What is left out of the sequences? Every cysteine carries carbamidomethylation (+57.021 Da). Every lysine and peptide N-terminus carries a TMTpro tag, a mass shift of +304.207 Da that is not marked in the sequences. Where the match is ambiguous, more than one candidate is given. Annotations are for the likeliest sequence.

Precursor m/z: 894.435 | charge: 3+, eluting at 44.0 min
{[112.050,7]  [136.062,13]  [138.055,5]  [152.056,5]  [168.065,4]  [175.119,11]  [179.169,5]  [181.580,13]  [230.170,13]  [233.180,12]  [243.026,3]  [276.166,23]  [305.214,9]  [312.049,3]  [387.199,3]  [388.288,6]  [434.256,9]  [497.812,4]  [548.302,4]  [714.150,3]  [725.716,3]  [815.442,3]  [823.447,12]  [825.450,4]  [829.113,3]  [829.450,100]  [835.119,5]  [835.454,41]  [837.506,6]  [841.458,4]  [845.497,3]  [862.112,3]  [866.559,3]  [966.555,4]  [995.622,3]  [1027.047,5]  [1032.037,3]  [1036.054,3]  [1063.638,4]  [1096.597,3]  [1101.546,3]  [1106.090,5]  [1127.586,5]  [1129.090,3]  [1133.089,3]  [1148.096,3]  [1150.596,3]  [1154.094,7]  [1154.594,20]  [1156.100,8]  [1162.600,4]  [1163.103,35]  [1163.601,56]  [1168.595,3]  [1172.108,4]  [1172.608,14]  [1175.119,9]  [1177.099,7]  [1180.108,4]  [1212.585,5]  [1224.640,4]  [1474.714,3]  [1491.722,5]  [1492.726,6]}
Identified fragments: y_1 = 175.119 | y_2 = 276.166 | y_4 = 837.506 | y_5 = 966.555 | y_6++ = 548.302 | y_7 = 1224.640 | b_1 = 434.256 | b_2 = 866.559 | b_3++ = 497.812 | y_3-H2O = 387.199 | b_4-H3PO4 = 1063.638 | cleaved tag = 305.214
Call: EKQS[Phospho]S[Phospho]EEEEKETR (confident, 99%)
Mods: phosphorylation on S4 and phosphorylation on S5
Theoretical neutral mass: 2680.2816 Da
Share of listed intensity explained: 14%
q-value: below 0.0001
Organism: Homo sapiens

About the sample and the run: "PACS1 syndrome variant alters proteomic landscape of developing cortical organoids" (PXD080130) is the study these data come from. The sample was prepared from Homo sapiens. The sample: material: cortical organoids. Protease for the digest: trypsin. Spectra were acquired by HCD fragmentation; the instrument was Orbitrap Fusion Lumos.